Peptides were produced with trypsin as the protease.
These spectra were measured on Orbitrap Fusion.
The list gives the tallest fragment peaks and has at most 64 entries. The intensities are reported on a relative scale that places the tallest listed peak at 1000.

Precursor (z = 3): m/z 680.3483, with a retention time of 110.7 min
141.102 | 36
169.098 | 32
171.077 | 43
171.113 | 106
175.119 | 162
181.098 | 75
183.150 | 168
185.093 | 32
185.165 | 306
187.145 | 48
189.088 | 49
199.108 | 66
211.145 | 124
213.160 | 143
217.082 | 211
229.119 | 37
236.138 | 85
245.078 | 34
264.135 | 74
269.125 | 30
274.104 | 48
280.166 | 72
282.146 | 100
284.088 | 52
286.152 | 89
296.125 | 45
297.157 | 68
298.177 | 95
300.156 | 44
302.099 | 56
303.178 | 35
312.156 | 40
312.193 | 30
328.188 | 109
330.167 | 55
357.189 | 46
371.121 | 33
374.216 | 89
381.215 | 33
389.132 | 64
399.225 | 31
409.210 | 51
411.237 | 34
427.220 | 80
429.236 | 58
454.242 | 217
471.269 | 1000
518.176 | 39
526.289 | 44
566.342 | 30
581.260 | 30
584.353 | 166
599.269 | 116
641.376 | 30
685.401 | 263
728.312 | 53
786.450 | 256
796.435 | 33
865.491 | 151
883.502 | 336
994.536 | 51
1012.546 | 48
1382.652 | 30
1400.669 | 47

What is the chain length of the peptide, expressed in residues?
Peptide length = 19 residues.

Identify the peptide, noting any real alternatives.
VLDTPLSEGDEPTTLPAQR
How sure: firm, 99%
Not ruled out: -

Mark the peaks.
175.119 y1 | 303.178 y2 | 374.216 y3 | 471.269 y4 | 236.138 y4^2 | 584.353 y5 | 685.401 y6 | 786.450 y7 | 883.502 y8 | 1012.546 y9 | 1400.669 y13 | 213.160 b2 | 328.188 b3 | 429.236 b4 | 526.289 b5 | 286.152 y2-NH3 | 357.189 y3-NH3 | 454.242 y4-NH3 | 865.491 y8-H2O | 994.536 y9-H2O | 1382.652 y13-H2O | 185.165 a2 | 141.102 internal PA-CO | 169.098 internal PA | 171.113 internal TP-CO | 181.098 internal TP-H2O | 183.150 internal PL-CO | 189.088 internal DT-CO | 199.108 internal TP | 211.145 internal PL | 217.082 internal DT | 229.119 internal LD | 245.078 internal DE | 274.104 internal SEG | 280.166 internal PLS-H2O | 282.146 internal PTT-H2O | 284.088 internal EGD-H2O | 297.157 internal PAQ | 298.177 internal PLS | 300.156 internal PTT | 302.099 internal EGD | 312.156 internal LDT-H2O | 312.193 internal TPL | 330.167 internal LDT | 389.132 internal SEGD | 399.225 internal TPLS | 427.220 internal LDTP | 599.269 internal PLSEGD

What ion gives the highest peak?
The peak at m/z 471.269 is assigned to y4, which represents the last 4 residues (PAQR), charge 1+.

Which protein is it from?
Spectrin beta chain (Sptb, Q3UGX2), residues 2156 to 2174.

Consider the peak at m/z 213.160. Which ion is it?
The peak at m/z 213.160 belongs to b2, i.e. the first 2 residues (VL), charge 1+.